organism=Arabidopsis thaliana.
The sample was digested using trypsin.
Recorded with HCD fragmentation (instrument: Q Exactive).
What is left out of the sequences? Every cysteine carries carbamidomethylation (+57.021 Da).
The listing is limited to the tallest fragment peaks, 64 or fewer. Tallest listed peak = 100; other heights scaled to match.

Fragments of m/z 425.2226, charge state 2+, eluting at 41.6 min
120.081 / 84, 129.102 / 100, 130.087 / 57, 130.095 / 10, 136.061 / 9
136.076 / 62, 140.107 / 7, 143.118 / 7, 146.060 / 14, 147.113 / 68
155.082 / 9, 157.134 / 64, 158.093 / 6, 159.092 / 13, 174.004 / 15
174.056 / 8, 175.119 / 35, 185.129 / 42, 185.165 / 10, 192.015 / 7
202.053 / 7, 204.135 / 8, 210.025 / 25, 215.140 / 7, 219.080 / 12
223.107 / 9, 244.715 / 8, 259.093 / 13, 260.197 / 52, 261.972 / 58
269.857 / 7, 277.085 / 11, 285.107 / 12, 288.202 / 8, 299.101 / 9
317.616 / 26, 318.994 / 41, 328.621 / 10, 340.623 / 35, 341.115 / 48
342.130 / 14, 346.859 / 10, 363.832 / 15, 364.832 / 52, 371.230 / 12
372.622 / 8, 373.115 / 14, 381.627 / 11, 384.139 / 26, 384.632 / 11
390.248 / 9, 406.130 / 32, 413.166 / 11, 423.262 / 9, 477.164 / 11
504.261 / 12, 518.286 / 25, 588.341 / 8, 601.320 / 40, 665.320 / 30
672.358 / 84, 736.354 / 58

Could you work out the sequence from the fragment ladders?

With a charge of 2+, the precursor at m/z 425.2226 amounts to 848.431 Da as a neutral molecule.

y series, reading in from the C-terminus, initial value water plus a proton (19.018):
y1 147.113: +128.095 = K
y2 260.197: +113.084 = L/I
y4 518.286: +258.089 = tentatively E + E
y5 665.320: +147.034 = M(+15.99)
y6 736.354: +71.034 = A
How far from the last y ion to MH+? 113.08 = L/I

Sequence with mass gaps: LAM(ox)[gap 258.089]LK. L is written for L/I.

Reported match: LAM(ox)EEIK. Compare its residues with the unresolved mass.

258.089: EE, 258.085 by calculation
Peptide mass: 848.431 Da (calculated).

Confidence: 98%
Fragment assignments: {"129.102": "y1-H2O", "672.358": "y6-CH4SO", "147.113": "y1", "157.134": "a2", "736.354": "y6", "130.087": "y1-NH3", "260.197": "y2", "185.129": "b2", "601.320": "y5-CH4SO", "406.130": "internal M(ox)EE", "665.320": "y5", "518.286": "y4", "371.230": "y3-H2O", "477.164": "internal AM(ox)EE"}